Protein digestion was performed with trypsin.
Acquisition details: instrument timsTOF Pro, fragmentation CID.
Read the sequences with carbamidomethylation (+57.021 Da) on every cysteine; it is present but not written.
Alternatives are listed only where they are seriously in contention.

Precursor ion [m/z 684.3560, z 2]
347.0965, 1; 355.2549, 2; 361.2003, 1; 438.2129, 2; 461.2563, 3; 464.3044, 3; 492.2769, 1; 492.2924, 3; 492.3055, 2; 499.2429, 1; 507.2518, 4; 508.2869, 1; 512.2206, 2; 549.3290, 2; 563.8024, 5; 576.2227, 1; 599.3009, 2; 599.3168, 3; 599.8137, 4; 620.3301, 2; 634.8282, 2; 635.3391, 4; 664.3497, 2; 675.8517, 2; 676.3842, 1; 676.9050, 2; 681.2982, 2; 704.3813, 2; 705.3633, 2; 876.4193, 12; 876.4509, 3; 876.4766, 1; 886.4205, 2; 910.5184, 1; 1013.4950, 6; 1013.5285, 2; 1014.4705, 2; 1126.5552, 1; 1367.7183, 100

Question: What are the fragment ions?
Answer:
y4 461.2563
a5 464.3044
b5 492.2924
y9 2+ 507.2518
b6 549.3290
y11 2+ 599.3009
y12 2+ 634.8282
b7 664.3497
parent-NH3 2+ 675.8517
y6 704.3813
y8 876.4193
y9 1013.4950
y10 1126.5552
parent 1367.7183

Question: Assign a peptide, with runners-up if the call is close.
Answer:
1. VAALHGDKDQASR [confident]

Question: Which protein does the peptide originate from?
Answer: DEAD-box ATP-dependent RNA helicase 24 (RH24, O22907), residues 500 to 512 (shared; other genes: 2).

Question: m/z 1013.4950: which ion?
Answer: m/z 1013.4950 is due to y9, that is, the last 9 residues (HGDKDQASR), charge 1+.

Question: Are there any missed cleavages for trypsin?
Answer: 1 left uncut: after K8.